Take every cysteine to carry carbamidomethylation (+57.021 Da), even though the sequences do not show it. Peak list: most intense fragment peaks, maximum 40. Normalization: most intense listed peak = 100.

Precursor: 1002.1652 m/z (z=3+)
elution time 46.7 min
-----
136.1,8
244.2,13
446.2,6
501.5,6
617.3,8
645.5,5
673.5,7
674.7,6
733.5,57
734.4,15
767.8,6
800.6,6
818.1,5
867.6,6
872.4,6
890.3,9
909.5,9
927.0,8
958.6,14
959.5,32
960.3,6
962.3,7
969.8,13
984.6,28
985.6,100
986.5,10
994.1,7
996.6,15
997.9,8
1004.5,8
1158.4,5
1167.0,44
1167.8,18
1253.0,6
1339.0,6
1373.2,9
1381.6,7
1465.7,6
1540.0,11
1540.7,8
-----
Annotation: 244.2 y2 +PK; 501.5 y4 +WA; 1465.7 y14; 733.5 y14 2+; 890.3 y17 2+ +PTN[+0.9840]; 1167.0 y23 2+; 1339.0 y26 2+ +DTQ; 959.5 y28 3+ +VT; 673.5 b6; 1540.0 b15; 1253.0 b25 2+; 1381.6 b27 2+ +WA; 909.5 y18-H2O 2+; 960.3 y19-H2O 2+; 645.5 a6; 996.6 p-H2O 3+
Proposed peptides:
#1 KVTDTQPGQLTGPTN[+0.9840]GPNGPRADAEWAPK (prob. 55%)

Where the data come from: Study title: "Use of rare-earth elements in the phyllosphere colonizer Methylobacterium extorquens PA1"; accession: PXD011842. This sample is of Methylorubrum extorquens PA1 origin. Conditions of this sample: strain: PA1; material: bacterial cells. Proteins were proteolysed with trypsin. Instrument: Orbitrap Fusion, HCD. Fragment tolerance: 0.5 m/z.